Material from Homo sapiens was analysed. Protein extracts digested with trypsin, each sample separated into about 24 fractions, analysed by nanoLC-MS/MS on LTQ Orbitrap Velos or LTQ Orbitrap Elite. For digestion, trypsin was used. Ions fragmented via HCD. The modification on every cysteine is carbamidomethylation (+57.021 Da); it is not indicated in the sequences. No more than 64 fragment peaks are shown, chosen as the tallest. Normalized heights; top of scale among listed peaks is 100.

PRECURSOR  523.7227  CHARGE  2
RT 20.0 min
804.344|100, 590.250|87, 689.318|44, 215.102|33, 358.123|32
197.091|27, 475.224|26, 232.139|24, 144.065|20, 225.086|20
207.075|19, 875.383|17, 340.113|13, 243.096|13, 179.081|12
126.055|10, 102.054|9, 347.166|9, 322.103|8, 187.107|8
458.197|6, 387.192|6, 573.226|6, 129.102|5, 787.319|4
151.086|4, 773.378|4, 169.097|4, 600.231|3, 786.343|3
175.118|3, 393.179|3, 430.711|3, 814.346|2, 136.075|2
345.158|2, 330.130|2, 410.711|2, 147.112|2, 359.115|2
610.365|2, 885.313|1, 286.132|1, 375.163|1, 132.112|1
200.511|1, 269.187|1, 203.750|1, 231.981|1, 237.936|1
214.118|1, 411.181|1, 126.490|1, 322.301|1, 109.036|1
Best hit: (ac)-EADVDQDGR, probability 99%
Molecular formula: C40H63N13O20
Calculated monoisotopic mass: 1045.4312 Da
Precursor error: -0.4 ppm
Explained intensity: 76%
Bonds covered: 8 of 8
Residues the ladder does not order: none
Peak labels: 102.054 = immonium E, 144.065 = a1, 175.118 = y1, 215.102 = a2, 225.086 = b2-H2O, 232.139 = y2, 243.096 = b2, 330.130 = a3, 340.113 = b3-H2O, 347.166 = y3, 358.123 = b3, 359.115 = internal-DQD, 458.197 = y4-NH3, 475.224 = y4, 573.226 = y5-NH3, 590.250 = y5, 689.318 = y6, 787.319 = y7-NH3, 804.344 = y7, 875.383 = y8